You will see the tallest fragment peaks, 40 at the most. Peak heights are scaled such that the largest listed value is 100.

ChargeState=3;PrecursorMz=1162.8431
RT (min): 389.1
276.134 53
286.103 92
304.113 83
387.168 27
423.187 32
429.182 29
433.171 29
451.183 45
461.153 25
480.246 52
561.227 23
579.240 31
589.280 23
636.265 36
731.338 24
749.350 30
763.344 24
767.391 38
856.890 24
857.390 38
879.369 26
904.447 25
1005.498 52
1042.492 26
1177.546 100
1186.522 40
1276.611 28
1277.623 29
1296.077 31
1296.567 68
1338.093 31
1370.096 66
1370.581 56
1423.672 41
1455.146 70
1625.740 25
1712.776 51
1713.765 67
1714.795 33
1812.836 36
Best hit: SSEFQGIM(+15.99)GYTEDDVVSSDFVGDTHSSIFDAK - 0.90
PTMs: oxidation on M8 | Molecular formula: C150H220N36O58S | Calculated mass: 3485.5093 Da | Precursor mass error: -0.5 ppm | Protein: Glyceraldehyde-3-phosphate dehydrogenase (TRIADDRAFT_64020, B3RZS0) | Residues: 267-298 | Measured neutral mass: 3485.507 Da
Fragment assignments: int(FQ) = 276.134, b3-H2O = 286.103, b3 = 304.113, a4 = 423.187, b4-H2O = 433.171, b4 = 451.183, int(TEDD) = 461.153, y4 = 480.246, b5-H2O = 561.227, b5 = 579.240, y11++ = 589.280, b6 = 636.265, b7-H2O = 731.338, b7 = 749.350, y7 = 767.391, y16++ = 856.890, y16++ isotope = 857.390, y8 = 904.447, y9 = 1005.498, y11 = 1177.546, y12 = 1276.611, y12 isotope = 1277.623, y24++ = 1296.077, y13 = 1423.672, y15 = 1625.740, y16 = 1712.776, y16 isotope = 1713.765

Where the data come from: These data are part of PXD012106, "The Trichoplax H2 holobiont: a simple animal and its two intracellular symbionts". Sample from Trichoplax sp. H2. Experimental condition: material: whole animals. Digestion was done with trypsin. Fragmentation by HCD; spectra measured on Q Exactive.